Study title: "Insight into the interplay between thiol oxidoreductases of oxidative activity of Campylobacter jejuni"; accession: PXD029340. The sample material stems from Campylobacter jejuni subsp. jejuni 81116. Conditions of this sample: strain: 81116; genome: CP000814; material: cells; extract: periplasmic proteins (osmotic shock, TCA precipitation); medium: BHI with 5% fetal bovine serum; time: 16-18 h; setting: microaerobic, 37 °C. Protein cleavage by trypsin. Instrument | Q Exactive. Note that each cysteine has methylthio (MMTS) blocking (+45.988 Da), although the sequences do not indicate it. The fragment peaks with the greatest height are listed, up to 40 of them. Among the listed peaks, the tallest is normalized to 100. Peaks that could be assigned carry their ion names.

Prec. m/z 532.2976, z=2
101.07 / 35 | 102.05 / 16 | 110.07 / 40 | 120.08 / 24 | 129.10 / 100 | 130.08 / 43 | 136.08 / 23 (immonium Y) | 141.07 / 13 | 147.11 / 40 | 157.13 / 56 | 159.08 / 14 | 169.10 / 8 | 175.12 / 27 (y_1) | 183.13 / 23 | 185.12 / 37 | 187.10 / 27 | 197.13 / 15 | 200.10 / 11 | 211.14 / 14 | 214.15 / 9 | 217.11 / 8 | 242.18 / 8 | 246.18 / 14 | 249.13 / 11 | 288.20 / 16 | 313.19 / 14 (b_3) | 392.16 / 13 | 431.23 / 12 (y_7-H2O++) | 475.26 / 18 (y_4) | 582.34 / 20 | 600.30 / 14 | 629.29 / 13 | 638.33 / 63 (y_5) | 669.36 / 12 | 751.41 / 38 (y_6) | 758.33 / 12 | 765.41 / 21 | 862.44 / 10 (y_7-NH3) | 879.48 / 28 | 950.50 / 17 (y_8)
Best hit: IAQIYSNVR (almost certain)
Chemical formula: C47H78N14O14
Precursor error: -1.5 ppm
Intensity explained: 24%
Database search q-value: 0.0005
Residues the ladder does not order: A2-Q3, S6-V8